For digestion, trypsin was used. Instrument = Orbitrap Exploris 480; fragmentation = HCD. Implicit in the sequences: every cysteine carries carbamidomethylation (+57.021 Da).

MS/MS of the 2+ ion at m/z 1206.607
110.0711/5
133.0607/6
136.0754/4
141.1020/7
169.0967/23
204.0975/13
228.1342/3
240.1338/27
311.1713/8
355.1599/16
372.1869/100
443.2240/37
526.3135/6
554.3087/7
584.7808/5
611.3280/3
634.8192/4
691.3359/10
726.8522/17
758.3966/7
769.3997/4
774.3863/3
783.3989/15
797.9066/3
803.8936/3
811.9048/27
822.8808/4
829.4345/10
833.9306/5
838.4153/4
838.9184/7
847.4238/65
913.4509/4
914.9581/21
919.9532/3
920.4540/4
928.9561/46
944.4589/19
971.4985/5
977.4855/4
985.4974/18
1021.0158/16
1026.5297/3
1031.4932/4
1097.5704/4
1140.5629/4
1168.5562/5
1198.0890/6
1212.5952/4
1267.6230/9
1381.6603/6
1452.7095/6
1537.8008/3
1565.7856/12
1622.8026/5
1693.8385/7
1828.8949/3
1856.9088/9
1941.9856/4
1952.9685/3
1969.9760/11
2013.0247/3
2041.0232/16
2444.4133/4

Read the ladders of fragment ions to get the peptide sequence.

The precursor has m/z 1206.607 and charge 2+, which gives a neutral mass of 2411.199 Da.

From the C-terminus, the y series, with water plus one proton (19.018) as its origin:
y1 133.0607: +114.0429 = N
y2 204.0975: +71.0368 = A
y4 372.1869: +168.0894 = possibly A + P
y5 443.2240: +71.0371 = A
y ion 847.4238: +404.1998 = a gap, not read here
Delta mass, final y ion to intact peptide (MH+): 1564.78 = a gap, not read here

b series | from N-terminus | start H+ (1.007):
b ion 554.3087: +553.3014 = a gap, not read here
b ion 611.3280: +57.0193 = G
b ion 758.3966: +147.0686 = F
b ion 829.4345: +71.0379 = A
b ion 944.4589: +115.0244 = D
b ion 1031.4932: +87.0343 = S
b ion 1168.5562: +137.0630 = H
b ion 1267.6230: +99.0668 = V
b ion 1381.6603: +114.0373 = N
b ion 1452.7095: +71.0492 = A
b ion 1565.7856: +113.0761 = L/I
b ion 1622.8026: +57.0170 = G
b ion 1693.8385: +71.0359 = A
b ion 1856.9088: +163.0703 = Y
b ion 1969.9760: +113.0672 = L/I
b ion 2041.0232: +71.0472 = A

Sequence with mass gaps: <553.3014>GFADSHVNALGAYLA<168.0894>AN. I and L are not distinguished.

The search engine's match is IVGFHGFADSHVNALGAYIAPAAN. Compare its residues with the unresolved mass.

Gap 553.3014 -> IVGFH (553.301)
Gap 168.0894 -> PA (168.090)
Its calculated mass is 2411.202 Da, and the precursor gives 2411.199.

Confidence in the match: 99%
Annotation:
110.0711 imm H
133.0607 y(1)
136.0754 imm Y
141.1020 AP-CO internal
169.0967 AP internal
204.0975 y(2)
240.1338 APA internal
311.1713 APAA internal
355.1599 y(4)-NH3
372.1869 y(4)
443.2240 y(5)
526.3135 a(5)
554.3087 b(5)
611.3280 b(6)
691.3359 b(13)(2+)
726.8522 b(14)(2+)
758.3966 b(7)
774.3863 b(15)-H2O(2+)
783.3989 b(15)(2+)
811.9048 b(16)(2+)
829.4345 b(8)
838.4153 b(17)-H2O(2+)
838.9184 b(17)-NH3(2+)
847.4238 y(9)
919.9532 b(18)-H2O(2+)
920.4540 b(18)-H2O(2+) isotope
928.9561 b(18)(2+)
944.4589 b(9)
985.4974 b(19)(2+)
1021.0158 b(20)(2+)
1031.4932 b(10)
1140.5629 a(11)
1168.5562 b(11)
1198.0890 p-NH3(2+)
1267.6230 b(12)
1381.6603 b(13)
1452.7095 b(14)
1565.7856 b(15)
1622.8026 b(16)
1693.8385 b(17)
1856.9088 b(18)
1941.9856 a(19)
1952.9685 b(19)-NH3
1969.9760 b(19)
2013.0247 a(20)
2041.0232 b(20)